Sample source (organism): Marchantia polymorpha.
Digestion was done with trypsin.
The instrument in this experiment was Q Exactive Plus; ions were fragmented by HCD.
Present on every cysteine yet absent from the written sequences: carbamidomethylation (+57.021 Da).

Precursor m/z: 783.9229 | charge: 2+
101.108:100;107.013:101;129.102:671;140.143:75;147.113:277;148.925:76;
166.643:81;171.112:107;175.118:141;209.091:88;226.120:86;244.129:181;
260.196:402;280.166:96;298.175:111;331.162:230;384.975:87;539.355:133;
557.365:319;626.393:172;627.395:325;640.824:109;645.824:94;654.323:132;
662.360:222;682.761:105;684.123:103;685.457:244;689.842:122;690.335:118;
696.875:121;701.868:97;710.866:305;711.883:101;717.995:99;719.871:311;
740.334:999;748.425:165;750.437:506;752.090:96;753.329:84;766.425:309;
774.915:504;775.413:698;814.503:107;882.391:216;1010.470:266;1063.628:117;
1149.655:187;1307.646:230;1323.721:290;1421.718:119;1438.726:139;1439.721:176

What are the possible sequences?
{"KDSSSTFEKPTVLK": "99%"}

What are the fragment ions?
775.41 [precursor-NH3²⁺]; 129.10 [y1-H2O]; 774.92 [precursor-H2O²⁺]; 260.20 [y2]; 557.37 [y5]; 719.87 [y13²⁺]; 710.87 [b13²⁺]; 1323.72 [y12]; 147.11 [y1]; 1010.47 [b9]; 685.46 [y6]; 331.16 [b3]; 1307.65 [b12]; 662.36 [y12²⁺]; 882.39 [b8]; 1149.66 [y10]; 244.13 [b2]; 1439.72 [y13 13C]; 1438.73 [y13]; 539.36 [y5-H2O]; 654.32 [b12²⁺]; 1421.72 [y13-NH3]; 298.18 [internal PTV]; 814.50 [y7]; 101.11 [a1]; 701.87 [b13-H2O²⁺]; 280.17 [internal PTV-H2O]; 645.82 [b12-NH3²⁺]; 226.12 [b2-H2O]; 753.33 [b7]

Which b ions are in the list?
b2, b3, b7, b8, b9, b12 and b13.

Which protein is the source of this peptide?
Eukaryotic translation initiation factor 4 gamma 2 (AXG93_2145s1300, A0A176VZX5), residues 1490 to 1503 (shared; other genes: 1).

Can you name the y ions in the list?
y1, y2, y5, y6, y7, y10, y12 and y13.

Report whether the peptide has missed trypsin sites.
The count is 1, after K1.